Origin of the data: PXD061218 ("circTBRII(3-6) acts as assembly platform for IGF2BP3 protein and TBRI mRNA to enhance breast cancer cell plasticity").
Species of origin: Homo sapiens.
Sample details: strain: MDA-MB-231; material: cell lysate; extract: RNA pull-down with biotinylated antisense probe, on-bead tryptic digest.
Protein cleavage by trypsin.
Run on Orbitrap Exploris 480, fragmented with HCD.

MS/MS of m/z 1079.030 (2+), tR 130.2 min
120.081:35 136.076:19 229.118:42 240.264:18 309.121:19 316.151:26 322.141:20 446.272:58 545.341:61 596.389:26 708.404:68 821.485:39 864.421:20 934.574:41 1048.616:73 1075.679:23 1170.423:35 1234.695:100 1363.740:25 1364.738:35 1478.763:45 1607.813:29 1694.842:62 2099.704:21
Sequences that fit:
1) VESFSEDEWNLLYVAVTR [99%]
PTMs: none
Theoretical neutral mass: 2156.0426 Da
Bond coverage: 13 of 17
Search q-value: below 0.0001
From protein: F-box DNA helicase 1 (FBH1, Q8NFZ0)
Position in protein: 907-924
Protein's organism: Homo sapiens
Measured neutral mass: 2156.045 Da
Labelled peaks: 446.272 y4, 545.341 y5, 708.404 y6, 821.485 y7, 934.574 y8, 1048.616 y9, 1234.695 y10, 1363.740 y11, 1478.763 y12, 1607.813 y13, 1694.842 y14, 229.118 b2, 316.151 b3, 322.141 int SFS, 120.081 imm. F, 136.076 imm. Y, 1364.738 y11 iso1